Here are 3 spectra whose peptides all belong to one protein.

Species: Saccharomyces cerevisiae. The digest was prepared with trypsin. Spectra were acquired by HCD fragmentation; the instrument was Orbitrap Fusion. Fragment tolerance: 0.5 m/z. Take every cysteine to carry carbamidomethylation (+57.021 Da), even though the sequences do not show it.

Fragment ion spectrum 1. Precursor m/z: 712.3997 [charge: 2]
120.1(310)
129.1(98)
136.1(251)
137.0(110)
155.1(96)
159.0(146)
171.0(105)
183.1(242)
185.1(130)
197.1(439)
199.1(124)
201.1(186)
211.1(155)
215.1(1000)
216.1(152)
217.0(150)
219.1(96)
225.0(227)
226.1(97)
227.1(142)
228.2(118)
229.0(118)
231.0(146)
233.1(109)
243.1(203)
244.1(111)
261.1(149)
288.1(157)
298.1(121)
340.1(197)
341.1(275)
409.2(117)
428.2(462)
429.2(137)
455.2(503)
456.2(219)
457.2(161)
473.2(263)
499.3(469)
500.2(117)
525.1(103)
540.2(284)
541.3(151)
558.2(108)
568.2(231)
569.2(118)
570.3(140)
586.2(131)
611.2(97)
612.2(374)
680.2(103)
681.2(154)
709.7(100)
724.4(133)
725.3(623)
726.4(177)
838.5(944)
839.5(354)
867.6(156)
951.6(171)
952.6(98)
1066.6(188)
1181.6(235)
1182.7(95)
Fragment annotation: 215.1 (a2); 838.5 (y7); 725.3 (y6); 455.2 (b4-H2O); 499.3 (y4); 428.2 (y3); 612.2 (y5); 839.5 (y7 13C); 341.1 (y2); 473.2 (b4); 1181.6 (y10); 568.2 (b5-H2O); 225.0 (b2-H2O); 243.1 (b2); 340.1 (b3-H2O); 1066.6 (y9); 726.4 (y6 13C); 951.6 (y8); 681.2 (b6-H2O); 159.0 (Imm-W); 429.2 (y3 13C); 586.2 (b5); 500.2 (y4 13C); 558.2 (a5); 952.6 (y8 13C); 155.1 (y1); 1182.7 (y10 13C)
Rank 1: EIDDIILLASWK[Label:13C(6)15N(2)]
Confidence in the match: 99%

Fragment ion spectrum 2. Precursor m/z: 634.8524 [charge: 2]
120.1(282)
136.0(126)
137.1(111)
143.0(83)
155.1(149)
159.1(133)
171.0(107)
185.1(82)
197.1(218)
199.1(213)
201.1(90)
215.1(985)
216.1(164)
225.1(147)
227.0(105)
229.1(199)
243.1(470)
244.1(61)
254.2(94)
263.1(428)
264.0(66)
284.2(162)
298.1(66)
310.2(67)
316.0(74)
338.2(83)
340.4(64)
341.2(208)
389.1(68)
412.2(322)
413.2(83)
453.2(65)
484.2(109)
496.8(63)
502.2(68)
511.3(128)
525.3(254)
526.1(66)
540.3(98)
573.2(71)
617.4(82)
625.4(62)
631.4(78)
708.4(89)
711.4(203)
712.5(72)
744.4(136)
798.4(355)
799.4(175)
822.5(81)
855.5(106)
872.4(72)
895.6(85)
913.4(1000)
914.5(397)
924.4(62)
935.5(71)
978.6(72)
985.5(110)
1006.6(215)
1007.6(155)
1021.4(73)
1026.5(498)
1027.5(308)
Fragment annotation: 913.4 (y8); 215.1 (a2); 1026.5 (y9); 243.1 (b2); 263.1 (y5^2); 914.5 (y8 13C); 798.4 (y7); 412.2 (y4); 1027.5 (y9 13C); 525.3 (y5); 341.2 (y3); 711.4 (y6); 799.4 (y7 13C); 155.1 (y1); 225.1 (b2-H2O); 744.4 (b6); 159.1 (Imm-W); 540.3 (b5-H2O); 254.2 (y2); 338.2 (b3-H2O); 413.2 (y4 13C); 712.5 (y6 13C); 526.1 (y5 13C); 453.2 (b4-H2O)
Rank 1: ELIDSWIASVK[Label:13C(6)15N(2)]
Confidence in the match: 99%

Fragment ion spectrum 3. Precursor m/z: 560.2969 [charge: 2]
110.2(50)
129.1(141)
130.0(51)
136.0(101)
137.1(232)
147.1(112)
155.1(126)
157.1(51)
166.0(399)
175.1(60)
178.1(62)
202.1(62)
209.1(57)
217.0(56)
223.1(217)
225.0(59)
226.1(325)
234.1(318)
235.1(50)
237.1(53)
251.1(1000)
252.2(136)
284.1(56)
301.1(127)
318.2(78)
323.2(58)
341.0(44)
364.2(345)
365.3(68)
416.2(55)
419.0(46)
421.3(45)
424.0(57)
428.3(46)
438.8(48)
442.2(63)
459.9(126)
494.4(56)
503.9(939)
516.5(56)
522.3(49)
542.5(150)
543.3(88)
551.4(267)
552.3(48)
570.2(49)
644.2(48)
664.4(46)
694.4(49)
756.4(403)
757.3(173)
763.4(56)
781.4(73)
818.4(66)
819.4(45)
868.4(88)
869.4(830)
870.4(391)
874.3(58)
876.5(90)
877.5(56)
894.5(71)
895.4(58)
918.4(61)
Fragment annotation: 251.1 (b2); 503.9 (y9^2); 869.4 (y8); 756.4 (y7); 870.4 (y8 13C); 364.2 (b3); 226.1 (y2); 551.4 (parent-H2O^2); 137.1 (y1-H2O); 223.1 (a2); 757.3 (y7 13C); 155.1 (y1); 876.5 (b8-H2O); 894.5 (b8); 365.3 (b3 13C); 442.2 (y4); 323.2 (y3-H2O); 209.1 (y2-NH3); 570.2 (y5); 421.3 (b4)
Rank 1: IHLGEQTDAK[Label:13C(6)15N(2)]
Confidence in the match: 99%

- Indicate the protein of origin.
  Midasin (MDN1, Q12019).